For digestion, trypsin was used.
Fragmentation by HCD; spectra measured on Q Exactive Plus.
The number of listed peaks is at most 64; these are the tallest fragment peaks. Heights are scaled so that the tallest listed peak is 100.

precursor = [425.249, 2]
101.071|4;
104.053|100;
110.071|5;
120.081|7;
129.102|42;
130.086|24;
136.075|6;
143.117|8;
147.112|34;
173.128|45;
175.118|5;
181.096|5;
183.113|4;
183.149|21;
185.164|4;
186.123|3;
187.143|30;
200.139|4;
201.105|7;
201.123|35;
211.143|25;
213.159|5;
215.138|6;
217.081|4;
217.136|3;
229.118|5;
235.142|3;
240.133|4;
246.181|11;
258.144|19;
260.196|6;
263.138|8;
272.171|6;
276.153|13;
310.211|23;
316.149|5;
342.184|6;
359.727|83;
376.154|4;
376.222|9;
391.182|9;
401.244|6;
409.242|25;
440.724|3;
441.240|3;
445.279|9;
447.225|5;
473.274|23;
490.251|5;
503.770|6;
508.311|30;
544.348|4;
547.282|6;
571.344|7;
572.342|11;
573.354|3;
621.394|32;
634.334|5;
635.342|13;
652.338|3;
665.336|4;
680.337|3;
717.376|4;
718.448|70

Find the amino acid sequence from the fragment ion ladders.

The precursor, m/z 425.249 with charge state 2+, has neutral mass 848.483 Da.

y ladder (C-terminus first), start = water + proton (19.018):
y1 147.112: +128.094 = K
y2 246.181: +99.069 = V
y3 409.242: +163.061 = Y
y4 508.311: +99.069 = V
y5 621.394: +113.083 = L/I
y6 718.448: +97.054 = P
The gap from the last y ion to the whole peptide (MH+) is 131.04, which corresponds to M

matched_peptide = MPLVYVK; calculated_mass = 848.483 Da. Caveat: nothing in these steps tells L from I.

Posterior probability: 99%
Fragment matches: 104.05 imm. M, 129.10 y1-H2O, 130.09 y1-NH3, 136.08 imm. Y, 147.11 y1, 183.15 internal PL-CO, 185.16 internal LV-CO, 201.11 a2, 211.14 internal PL, 213.16 internal LV, 235.14 internal VY-CO, 246.18 y2, 263.14 internal VY, 310.21 internal PLV, 342.18 b3, 359.73 y6^2, 376.22 internal LVY, 409.24 y3, 473.27 internal PLVY, 508.31 y4, 572.34 internal PLVYV, 621.39 y5, 718.45 y6